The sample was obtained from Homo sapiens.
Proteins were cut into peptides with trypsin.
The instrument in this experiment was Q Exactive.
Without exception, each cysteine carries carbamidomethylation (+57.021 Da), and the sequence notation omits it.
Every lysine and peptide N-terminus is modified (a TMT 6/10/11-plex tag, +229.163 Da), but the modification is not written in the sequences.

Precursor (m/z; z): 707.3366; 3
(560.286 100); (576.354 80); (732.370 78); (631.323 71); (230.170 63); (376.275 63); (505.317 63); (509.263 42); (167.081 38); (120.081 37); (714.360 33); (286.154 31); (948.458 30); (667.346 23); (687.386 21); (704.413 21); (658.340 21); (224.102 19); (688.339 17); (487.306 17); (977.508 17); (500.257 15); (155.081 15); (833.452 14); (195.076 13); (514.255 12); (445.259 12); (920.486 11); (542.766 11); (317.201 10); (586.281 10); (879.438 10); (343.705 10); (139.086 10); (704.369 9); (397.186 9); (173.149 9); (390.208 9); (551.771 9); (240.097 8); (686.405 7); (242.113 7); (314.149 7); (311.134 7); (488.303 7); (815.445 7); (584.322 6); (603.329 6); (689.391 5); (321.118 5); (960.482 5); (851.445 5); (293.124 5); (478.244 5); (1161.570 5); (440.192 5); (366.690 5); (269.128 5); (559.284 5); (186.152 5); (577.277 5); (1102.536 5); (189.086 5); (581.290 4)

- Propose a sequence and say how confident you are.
  SQDATFS[+79.9663]PGSEQAEK (0.99)

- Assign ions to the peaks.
  120.081 is immonium F, 155.081 is internal PG, 224.102 is internal PGS-H2O, 230.170 is tag ion, 242.113 is internal PGS, 317.201 is b1, 343.705 is y4-H2O^2, 376.275 is y1, 445.259 is b2, 487.306 is y2-H2O, 505.317 is y2, 560.286 is b3, 576.354 is y3, 603.329 is a4, 631.323 is b4, 686.405 is y4-H2O, 687.386 is y4-NH3, 704.413 is y4, 714.360 is b5-H2O, 732.370 is b5, 815.445 is y5-H2O, 833.452 is y5, 851.445 is a6, 879.438 is b6, 920.486 is y6, 948.458 is b7-H3PO4, 960.482 is y7-NH3, 977.508 is y7, 1102.536 is b9-H3PO4